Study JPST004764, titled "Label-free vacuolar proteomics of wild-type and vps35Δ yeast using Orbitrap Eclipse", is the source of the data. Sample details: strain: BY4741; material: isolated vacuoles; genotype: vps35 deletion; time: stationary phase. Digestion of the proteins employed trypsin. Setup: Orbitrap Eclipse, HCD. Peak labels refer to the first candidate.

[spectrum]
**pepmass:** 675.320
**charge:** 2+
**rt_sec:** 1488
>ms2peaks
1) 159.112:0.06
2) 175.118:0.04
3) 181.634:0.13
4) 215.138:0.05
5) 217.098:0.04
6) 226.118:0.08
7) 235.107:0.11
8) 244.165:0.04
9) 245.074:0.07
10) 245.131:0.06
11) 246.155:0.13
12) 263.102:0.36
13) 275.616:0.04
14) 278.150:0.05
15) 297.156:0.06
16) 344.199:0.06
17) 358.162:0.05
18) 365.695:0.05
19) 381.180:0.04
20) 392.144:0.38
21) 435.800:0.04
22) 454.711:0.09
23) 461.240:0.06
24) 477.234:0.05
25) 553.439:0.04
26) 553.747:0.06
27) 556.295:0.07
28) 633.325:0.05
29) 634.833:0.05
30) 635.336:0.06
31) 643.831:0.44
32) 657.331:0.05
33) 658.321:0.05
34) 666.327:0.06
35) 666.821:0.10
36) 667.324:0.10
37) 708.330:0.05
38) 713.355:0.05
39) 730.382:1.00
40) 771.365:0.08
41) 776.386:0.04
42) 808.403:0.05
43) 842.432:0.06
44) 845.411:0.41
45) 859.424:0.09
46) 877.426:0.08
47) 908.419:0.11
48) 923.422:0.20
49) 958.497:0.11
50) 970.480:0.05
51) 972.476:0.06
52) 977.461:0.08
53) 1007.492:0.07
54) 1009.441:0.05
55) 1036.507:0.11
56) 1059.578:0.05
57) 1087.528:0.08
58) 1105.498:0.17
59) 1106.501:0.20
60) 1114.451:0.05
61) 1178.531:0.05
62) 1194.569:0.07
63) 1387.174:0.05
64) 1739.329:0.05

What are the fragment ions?
y1 (175.118) | a2 (235.107) | b2 (263.102) | int(DEI) (358.162) | y6^2+ (365.695) | b3 (392.144) | y5 (633.325) | y6-NH3 (713.355) | y6 (730.382) | y7 (845.411) | y8 (958.497) | y9 (1087.528)

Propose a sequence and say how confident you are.
FDEIDPTTQQR
Confidence: near certain

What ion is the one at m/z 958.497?
Peak m/z 958.497 -> y8: the last 8 residues (IDPTTQQR), charge 1+.